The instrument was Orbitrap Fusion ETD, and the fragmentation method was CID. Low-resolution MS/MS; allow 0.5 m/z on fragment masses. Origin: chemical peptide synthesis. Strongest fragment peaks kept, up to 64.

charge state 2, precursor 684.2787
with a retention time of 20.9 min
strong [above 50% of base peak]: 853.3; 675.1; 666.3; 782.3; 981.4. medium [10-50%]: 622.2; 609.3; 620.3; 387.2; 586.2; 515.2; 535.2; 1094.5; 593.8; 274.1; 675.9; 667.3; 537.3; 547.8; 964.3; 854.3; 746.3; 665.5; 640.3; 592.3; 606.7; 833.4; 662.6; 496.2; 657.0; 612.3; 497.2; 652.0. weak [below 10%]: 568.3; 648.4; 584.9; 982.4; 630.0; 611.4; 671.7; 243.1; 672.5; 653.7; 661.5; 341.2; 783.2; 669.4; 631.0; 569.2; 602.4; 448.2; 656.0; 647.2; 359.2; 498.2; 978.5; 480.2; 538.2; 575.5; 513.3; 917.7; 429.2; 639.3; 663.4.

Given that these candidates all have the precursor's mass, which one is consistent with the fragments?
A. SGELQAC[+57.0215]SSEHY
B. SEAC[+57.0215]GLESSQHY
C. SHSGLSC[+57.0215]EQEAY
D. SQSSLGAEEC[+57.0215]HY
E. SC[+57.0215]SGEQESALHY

Candidate A: SGELQAC[+57.0215]SSEHY. The b and y ion matches total 17 for A, 3 for B, 5 for C, 4 for D and 2 for E.

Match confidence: 0.99
Marked peaks: 274.1 b(3), 359.2 a(4), 387.2 b(4), 448.2 y(3), 515.2 b(5), 535.2 y(4), 547.8 y(9)²⁺, 568.3 b(6)-H2O, 586.2 b(6), 593.8 b(11)²⁺, 612.3 y(10)²⁺, 622.2 y(5), 675.1 p-H2O²⁺, 746.3 b(7), 782.3 y(6), 783.2 y(6)+i, 833.4 b(8), 853.3 y(7), 854.3 y(7)+i, 964.3 y(8)-NH3, 981.4 y(8), 982.4 y(8)+i, 1094.5 y(9)